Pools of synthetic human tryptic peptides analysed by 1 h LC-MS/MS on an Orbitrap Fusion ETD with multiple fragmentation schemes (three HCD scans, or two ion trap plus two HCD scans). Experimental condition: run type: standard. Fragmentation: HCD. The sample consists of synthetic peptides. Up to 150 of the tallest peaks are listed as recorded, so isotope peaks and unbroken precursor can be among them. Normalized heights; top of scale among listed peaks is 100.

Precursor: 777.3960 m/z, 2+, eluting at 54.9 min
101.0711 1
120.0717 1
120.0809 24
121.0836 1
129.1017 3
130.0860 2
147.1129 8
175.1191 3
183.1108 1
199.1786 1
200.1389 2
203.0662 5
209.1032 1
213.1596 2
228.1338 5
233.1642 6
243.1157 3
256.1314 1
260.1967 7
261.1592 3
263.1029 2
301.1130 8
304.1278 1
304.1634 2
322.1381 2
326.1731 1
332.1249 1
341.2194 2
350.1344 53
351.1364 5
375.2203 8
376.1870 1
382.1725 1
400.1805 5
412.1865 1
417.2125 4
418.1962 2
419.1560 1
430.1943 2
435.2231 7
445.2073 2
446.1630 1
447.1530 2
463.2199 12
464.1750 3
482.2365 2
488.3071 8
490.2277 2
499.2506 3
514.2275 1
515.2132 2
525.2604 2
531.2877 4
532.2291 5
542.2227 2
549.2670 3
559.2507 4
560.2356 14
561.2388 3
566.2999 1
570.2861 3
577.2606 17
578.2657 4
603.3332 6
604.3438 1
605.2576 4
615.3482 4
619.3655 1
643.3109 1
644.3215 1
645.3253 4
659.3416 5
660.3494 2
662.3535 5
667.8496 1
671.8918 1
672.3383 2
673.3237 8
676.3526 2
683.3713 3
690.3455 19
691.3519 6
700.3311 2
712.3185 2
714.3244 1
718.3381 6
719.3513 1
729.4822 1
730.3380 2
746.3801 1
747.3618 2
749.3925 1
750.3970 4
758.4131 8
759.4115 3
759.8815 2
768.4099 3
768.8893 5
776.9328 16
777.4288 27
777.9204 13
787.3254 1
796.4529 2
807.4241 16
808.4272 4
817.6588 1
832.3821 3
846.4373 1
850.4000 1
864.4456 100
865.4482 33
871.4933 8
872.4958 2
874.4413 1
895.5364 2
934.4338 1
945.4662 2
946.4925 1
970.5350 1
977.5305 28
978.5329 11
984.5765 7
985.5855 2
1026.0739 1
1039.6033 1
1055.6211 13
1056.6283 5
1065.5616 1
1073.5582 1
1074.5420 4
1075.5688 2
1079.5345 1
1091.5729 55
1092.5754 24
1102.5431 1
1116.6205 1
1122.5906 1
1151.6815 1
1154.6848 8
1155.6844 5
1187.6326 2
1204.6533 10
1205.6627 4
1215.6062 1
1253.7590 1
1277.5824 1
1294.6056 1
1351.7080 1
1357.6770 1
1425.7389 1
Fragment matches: 864.4456 y8; 1091.5729 y10; 350.1344 b3; 865.4482 y8 M+1; 977.5305 y9; 120.0809 F immonium; 1092.5754 y10 M+1; 690.3455 b6; 577.2606 b5; 807.4241 y7; 560.2356 b5-NH3; 463.2199 b4; 978.5329 y9 M+1; 1204.6533 y11; 673.3237 b6-NH3; 147.1129 y1; 488.3071 y4; 375.2203 y3; 260.1967 y2; 435.2231 a4; 233.1642 internal-FI-CO; 603.3332 y5; 691.3519 b6 M+1; 351.1364 b3 M+1; 228.1338 internal-IN; 203.0662 b2; 768.8893 prec-NH3++; 662.3535 a6; 1205.6627 y11 M+1; 750.3970 y6; 1074.5420 y10-NH3; 578.2657 b5 M+1; 808.4272 y7 M+1; 559.2507 b5-H2O; 549.2670 a5; 261.1592 internal-FI; 129.1017 y1-H2O; 561.2388 b5-NH3 M+1; 672.3383 b6-H2O; 490.2277 internal-DFIN; 730.3380 b7-NH3; 322.1381 a3; 747.3618 b7; 445.2073 b4-H2O; 200.1389 internal-IN-CO; 341.2194 internal-INI; 263.1029 internal-DF; 1187.6326 y11-NH3; 130.0860 y1-NH3; 121.0836 F immonium M+1; 376.1870 internal-DFI; 1294.6056 b12; 332.1249 b3-H2O; 846.4373 y8-H2O; 1073.5582 y10-H2O; 667.8496 y12-NH3++; 934.4338 b9-NH3
Possible peptides:
1) SDFINIGGFDLDIK	99%
Modified residues: none
Calculated monoisotopic mass: 1552.7773 Da
Error: +0.1 ppm
Backbone bonds with an ion: 12 of 13